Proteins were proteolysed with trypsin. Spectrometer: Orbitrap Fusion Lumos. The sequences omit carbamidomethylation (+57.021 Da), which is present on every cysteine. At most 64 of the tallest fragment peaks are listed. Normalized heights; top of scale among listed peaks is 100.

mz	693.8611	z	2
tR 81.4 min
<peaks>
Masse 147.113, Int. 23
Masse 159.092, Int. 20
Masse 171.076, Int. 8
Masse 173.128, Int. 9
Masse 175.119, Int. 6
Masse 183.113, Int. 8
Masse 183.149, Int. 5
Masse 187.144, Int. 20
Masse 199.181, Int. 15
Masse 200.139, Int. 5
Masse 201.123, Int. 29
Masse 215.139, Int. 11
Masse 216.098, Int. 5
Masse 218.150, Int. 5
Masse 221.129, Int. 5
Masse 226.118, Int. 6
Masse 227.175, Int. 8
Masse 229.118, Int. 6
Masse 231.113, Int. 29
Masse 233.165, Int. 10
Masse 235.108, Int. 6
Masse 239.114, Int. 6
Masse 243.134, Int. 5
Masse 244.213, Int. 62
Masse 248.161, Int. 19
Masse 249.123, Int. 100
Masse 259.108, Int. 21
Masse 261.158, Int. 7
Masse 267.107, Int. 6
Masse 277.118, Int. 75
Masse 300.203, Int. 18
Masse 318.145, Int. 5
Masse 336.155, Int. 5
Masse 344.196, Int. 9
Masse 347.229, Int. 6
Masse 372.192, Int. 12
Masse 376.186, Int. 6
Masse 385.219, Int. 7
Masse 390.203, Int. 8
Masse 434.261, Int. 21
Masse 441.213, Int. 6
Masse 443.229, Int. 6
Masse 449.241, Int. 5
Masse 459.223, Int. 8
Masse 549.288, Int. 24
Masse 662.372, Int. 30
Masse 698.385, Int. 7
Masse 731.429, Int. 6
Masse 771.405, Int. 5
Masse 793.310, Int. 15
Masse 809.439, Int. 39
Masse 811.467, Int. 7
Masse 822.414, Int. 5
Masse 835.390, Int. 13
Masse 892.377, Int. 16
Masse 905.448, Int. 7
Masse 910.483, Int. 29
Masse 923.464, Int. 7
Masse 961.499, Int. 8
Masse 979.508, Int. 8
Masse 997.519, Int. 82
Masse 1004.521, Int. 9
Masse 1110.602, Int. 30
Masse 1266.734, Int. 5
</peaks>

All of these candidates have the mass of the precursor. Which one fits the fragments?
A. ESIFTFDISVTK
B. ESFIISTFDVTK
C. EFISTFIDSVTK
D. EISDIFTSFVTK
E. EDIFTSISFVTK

Final answer: C, EFISTFIDSVTK. Matched fragment ions of the b and y series: 7 for A, 4 for B, 12 for C, 4 for D and 3 for E.

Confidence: near certain
Identified fragments: 249.123 -> a2, 997.519 -> y9, 277.118 -> b2, 809.439 -> y7, 1110.602 -> y10, 662.372 -> y6, 910.483 -> y8, 201.123 -> IS internal, 549.288 -> y5, 147.113 -> y1, 434.261 -> y4, 259.108 -> b2-H2O, 248.161 -> y2, 372.192 -> b3-H2O, 233.165 -> FI-CO internal, 173.128 -> IS-CO internal, 183.113 -> IS-H2O internal, 390.203 -> b3, 979.508 -> y9-H2O, 459.223 -> b4-H2O, 261.158 -> FI internal, 347.229 -> y3, 229.118 -> ID internal, 376.186 -> FID internal, 336.155 -> STF internal, 449.241 -> FIST internal, 318.145 -> STF-H2O internal
Further peaks fit a co-eluting peptide: HEQPDDAVFEVIDVVTHK, 3+, precursor 693.34. Ions: 267.107 -> b2, 385.219 -> y3, 698.385 -> y6, 793.310 -> b7, 811.467 -> y7, 892.377 -> b8